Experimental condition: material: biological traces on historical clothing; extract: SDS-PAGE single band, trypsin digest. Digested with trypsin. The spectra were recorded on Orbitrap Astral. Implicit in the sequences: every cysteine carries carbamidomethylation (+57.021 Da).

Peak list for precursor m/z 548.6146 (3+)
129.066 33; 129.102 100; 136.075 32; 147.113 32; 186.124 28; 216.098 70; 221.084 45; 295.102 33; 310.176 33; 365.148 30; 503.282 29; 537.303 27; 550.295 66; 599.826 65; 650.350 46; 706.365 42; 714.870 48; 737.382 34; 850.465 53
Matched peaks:
- 147.11: y1
- 310.18: y2
- 537.30: y4
- 737.38: y6
- 850.47: y7
- 599.83: y10 2+
- 650.35: y11 2+
- 714.87: y12 2+
- 216.10: b2
- 129.10: y1-H2O
- 186.12: int. GK
- 136.08: immonium Y
Proposed peptides:
  TNETYGKLEAVQYK - 0.99
Modified residues: none | Theoretical neutral mass: 1642.8203 Da | Explained intensity: 67% | Cleavages seen: 8 of 13 | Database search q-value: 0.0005 | Observed mass: 1642.822 Da